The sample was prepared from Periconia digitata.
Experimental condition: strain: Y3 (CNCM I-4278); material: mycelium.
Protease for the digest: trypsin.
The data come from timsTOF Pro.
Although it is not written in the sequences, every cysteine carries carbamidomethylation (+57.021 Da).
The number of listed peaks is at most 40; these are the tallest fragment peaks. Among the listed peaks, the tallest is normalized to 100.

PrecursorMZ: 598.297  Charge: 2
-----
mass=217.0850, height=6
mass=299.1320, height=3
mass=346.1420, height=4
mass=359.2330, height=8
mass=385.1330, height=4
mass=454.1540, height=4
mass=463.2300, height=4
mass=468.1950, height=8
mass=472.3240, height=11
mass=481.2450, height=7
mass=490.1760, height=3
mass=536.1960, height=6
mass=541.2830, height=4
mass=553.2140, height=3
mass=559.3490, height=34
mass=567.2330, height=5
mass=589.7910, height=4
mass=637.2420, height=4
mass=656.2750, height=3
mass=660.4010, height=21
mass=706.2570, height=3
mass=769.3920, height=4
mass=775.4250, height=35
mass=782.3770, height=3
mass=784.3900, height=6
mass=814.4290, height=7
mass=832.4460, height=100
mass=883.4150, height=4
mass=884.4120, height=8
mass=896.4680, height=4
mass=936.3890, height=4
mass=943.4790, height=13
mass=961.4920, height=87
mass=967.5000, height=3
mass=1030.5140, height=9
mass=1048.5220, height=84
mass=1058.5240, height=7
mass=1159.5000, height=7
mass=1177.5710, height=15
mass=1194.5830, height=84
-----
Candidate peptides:
- FSEGDTSIALR (prob. 99%)
Formula: C51H82N14O19; Calculated monoisotopic mass: 1194.5881 Da; Backbone bonds with an ion: 8 of 10; Protein: Tat pathway signal sequence protein (PDIGIT_LOCUS3267, A0A9W4XFR6); Location: 134-144; Order not shown by the fragments: A9-R11
Fragment assignments: 832.4460 y(8), 961.4920 y(9), 1048.5220 y(10), 775.4250 y(7), 559.3490 y(5), 660.4010 y(6), 943.4790 y(9)-H2O, 472.3240 y(4), 1030.5140 y(10)-H2O, 359.2330 y(3), 481.2450 y(9)++, 814.4290 y(8)-H2O, 536.1960 b(5), 589.7910 precursor-NH3++, 637.2420 b(6), 346.1420 b(3)-H2O, 706.2570 b(7)-H2O